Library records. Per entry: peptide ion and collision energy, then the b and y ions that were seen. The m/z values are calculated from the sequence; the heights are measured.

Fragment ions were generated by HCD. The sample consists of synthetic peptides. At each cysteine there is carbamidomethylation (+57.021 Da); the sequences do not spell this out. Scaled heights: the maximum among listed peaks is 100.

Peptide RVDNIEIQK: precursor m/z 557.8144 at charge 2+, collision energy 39
147.113 / 13 [y1]
256.177 / 2 [b2]
259.153 / 2 [y4 2+]
275.171 / 6 [y2]
299.669 / 2 [b5 2+]
364.190 / 1 [b6 2+]
371.204 / 22 [b3]
388.255 / 3 [y3]
485.247 / 33 [b4]
598.331 / 29 [b5]
727.373 / 100 [b6]
840.457 / 15 [b7]
968.516 / 5 [b8]

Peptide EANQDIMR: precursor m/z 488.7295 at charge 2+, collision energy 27
175.119 / 53 [y1]
201.087 / 15 [b2]
306.159 / 85 [y2]
315.130 / 5 [b3]
331.668 / 8 [y5 2+]
388.690 / 15 [y6 2+]
419.243 / 54 [y3]
424.208 / 2 [y7 2+]
534.270 / 100 [y4]
662.329 / 50 [y5]
776.372 / 65 [y6]
847.409 / 9 [y7]

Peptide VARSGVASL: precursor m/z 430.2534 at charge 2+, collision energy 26
132.102 / 45 [y1]
171.113 / 2 [b2]
219.134 / 67 [y2]
290.171 / 5 [y3]
321.190 / 4 [b7 2+]
327.214 / 3 [b3]
364.706 / 10 [b8 2+]
414.246 / 2 [b4]
471.267 / 5 [b5]
570.336 / 41 [b6]
641.373 / 100 [b7]
689.394 / 5 [y7]
728.405 / 58 [b8]
760.431 / 5 [y8]

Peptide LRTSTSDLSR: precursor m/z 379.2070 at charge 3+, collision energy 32
175.119 / 48 [y1]
188.121 / 4 [y3 2+]
262.151 / 90 [y2]
270.192 / 12 [b2]
371.240 / 10 [b3]
375.235 / 100 [y3]
458.272 / 21 [b4]
490.262 / 77 [y4]
559.320 / 17 [b5]
577.294 / 47 [y5]
646.352 / 4 [b6]
678.342 / 3 [y6]
761.379 / 20 [b7]

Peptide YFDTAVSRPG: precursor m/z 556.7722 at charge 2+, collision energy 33
173.092 / 9 [y2]
311.139 / 13 [b2]
329.193 / 3 [y3]
416.225 / 20 [y4]
426.166 / 9 [b3]
515.294 / 30 [y5]
527.214 / 2 [b4]
586.331 / 30 [y6]
687.378 / 40 [y7]
802.405 / 100 [y8]
949.474 / 21 [y9]

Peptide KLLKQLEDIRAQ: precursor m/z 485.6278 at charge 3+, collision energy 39
147.076 / 7 [y1]
218.114 / 6 [y2]
242.186 / 22 [b2]
355.270 / 10 [b3]
374.215 / 16 [y3]
487.299 / 100 [y4]
550.807 / 11 [y9 2+]
602.326 / 48 [y5]
607.349 / 2 [y10 2+]
611.424 / 2 [b5]
663.891 / 2 [y11 2+]
731.368 / 39 [y6]
844.452 / 34 [y7]
972.511 / 23 [y8]
1100.606 / 6 [y9]

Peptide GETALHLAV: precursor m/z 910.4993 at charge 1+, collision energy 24
359.156 / 2 [b4]
439.266 / 25 [y4]
472.240 / 3 [b5]
552.350 / 5 [y5]
609.299 / 44 [b6]
623.388 / 2 [y6]
722.383 / 100 [b7]
724.435 / 4 [y7]
793.420 / 65 [b8]

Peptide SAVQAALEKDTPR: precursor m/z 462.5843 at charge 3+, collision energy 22
159.076 / 23 [b2]
258.145 / 7 [b3]
373.219 / 3 [y3]
429.738 / 2 [y7 2+]
457.241 / 3 [b5]
465.256 / 6 [y8 2+]
488.246 / 2 [y4]
500.775 / 28 [y9 2+]
564.804 / 64 [y10 2+]
614.338 / 100 [y11 2+]
616.341 / 2 [y5]
649.857 / 8 [y12 2+]
745.384 / 2 [y6]
858.468 / 1 [y7]
1000.542 / 1 [y9]

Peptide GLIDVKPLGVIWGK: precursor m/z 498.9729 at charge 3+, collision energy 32
147.113 / 6 [y1]
171.113 / 28 [b2]
204.134 / 21 [y2]
252.152 / 2 [y4 2+]
284.197 / 3 [b3]
390.214 / 35 [y3]
399.224 / 2 [b4]
435.266 / 16 [y8 2+]
498.292 / 1 [b5]
499.313 / 34 [y9 2+]
503.298 / 20 [y4]
548.847 / 11 [y10 2+]
602.366 / 3 [y5]
606.361 / 34 [y11 2+]
659.388 / 16 [y6]
662.903 / 27 [y12 2+]
723.440 / 5 [b7]
772.472 / 6 [y7]
869.524 / 100 [y8]
893.545 / 2 [b9]
997.619 / 7 [y9]
1096.688 / 1 [y10]

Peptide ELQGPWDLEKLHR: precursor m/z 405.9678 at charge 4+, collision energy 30
156.593 / 2 [y2 2+]
175.119 / 43 [y1]
213.135 / 5 [y3 2+]
243.134 / 10 [b2]
265.833 / 2 [y6 3+]
277.182 / 15 [y4 2+]
304.175 / 2 [y7 3+]
312.178 / 40 [y2]
341.703 / 19 [y5 2+]
371.193 / 3 [b3]
398.245 / 45 [y6 2+]
398.552 / 46 [y9 3+]
417.560 / 9 [y10 3+]
425.262 / 55 [y3]
428.214 / 5 [b4]
455.759 / 100 [y7 2+]
525.267 / 2 [b5]
548.799 / 68 [y8 2+]
553.357 / 49 [y4]
597.325 / 12 [y9 2+]
625.836 / 5 [y10 2+]
682.399 / 44 [y5]
795.484 / 12 [y6]
910.510 / 15 [y7]
1096.590 / 3 [y8]